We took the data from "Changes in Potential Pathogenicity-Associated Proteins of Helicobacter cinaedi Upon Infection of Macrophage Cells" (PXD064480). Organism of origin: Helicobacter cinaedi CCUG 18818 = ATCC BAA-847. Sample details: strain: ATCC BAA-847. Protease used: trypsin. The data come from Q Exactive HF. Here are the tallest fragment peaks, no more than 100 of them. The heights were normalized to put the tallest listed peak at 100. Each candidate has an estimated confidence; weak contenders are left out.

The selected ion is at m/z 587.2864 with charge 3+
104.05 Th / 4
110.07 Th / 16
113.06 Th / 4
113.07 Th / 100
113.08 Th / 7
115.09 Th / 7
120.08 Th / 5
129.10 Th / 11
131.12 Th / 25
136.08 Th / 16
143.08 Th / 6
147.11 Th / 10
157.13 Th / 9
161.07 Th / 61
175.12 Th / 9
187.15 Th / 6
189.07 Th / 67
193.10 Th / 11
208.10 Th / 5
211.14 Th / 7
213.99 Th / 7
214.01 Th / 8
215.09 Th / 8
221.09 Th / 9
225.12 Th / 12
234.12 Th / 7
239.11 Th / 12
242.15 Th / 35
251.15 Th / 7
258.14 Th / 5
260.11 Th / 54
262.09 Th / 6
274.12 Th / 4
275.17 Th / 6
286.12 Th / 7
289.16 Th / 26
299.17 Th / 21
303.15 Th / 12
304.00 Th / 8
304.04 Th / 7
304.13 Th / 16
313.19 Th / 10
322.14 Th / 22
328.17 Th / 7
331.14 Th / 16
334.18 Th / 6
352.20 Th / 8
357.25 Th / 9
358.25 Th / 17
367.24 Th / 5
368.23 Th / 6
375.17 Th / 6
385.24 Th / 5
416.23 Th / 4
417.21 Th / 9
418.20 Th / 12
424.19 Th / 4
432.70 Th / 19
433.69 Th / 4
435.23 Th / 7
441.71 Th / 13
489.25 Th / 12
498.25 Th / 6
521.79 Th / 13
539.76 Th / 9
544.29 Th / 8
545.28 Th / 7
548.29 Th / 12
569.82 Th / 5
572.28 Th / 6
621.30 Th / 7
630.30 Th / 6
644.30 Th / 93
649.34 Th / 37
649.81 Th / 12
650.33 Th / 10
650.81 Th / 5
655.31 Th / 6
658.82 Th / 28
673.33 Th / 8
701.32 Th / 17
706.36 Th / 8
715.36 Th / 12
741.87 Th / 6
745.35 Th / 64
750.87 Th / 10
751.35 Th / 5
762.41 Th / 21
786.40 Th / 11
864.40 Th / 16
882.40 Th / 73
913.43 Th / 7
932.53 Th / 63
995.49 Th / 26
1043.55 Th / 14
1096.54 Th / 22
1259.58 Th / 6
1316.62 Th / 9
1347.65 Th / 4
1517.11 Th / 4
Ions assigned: y1 +R 175.12; y2 +N 289.16; y3 +E 418.20; y5 +PE 644.30; y6 +T 745.35; y7 +H 882.40; y7++ 441.71; y8 +L 995.49; y8++ 498.25; y9 +T 1096.54; y10++ +Y 630.30; y11 +G 1316.62; y11++ 658.82; y12++ +L 715.36; y13++ +A 750.87; b2 +GM 189.07; b3 +A 260.11; b4 +A 331.14; y7-H2O 864.40; y7-H2O++ 432.70; y8-H2O++ 489.25; y9-H2O++ 539.76; y10-H2O++ 621.30; y11-H2O++ 649.81; y12-H2O++ 706.36; y13-H2O++ 741.87; a2 161.07; a4 303.15; internal-AA-CO 115.09; internal-AA 143.08; internal-GY-CO 193.10; internal-GY 221.09; internal-HT 239.11; internal-LH 251.15; internal-GYT-H2O 304.13; internal-AALG 313.19; internal-GYT 322.14; internal-TLH 352.20; internal-LGYT 435.23; immonium M 104.05; immonium H 110.07; immonium Y 136.08
Possible identities:
  GMAALGYTLHTPEENR (confident)
Theoretical neutral mass: 1758.8359 Da; Error: +0.8 ppm; Matched intensity: 56%; Bonds covered: 13 of 15; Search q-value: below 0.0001; Protein: ATP-dependent zinc metalloprotease FtsH (ftsH_2, A0AAI8ML69); Species: Helicobacter cinaedi; Precursor neutral mass: 1758.837 Da
Probable second peptide in the scan: LQGLITC[Carbamidomethyl]IQK, charge 2, m/z 587.34; its peaks: y1 147.11; b2 242.15; y2 275.17; b3 299.17; y4 548.29; y5 649.34; y6 762.41; y8 932.53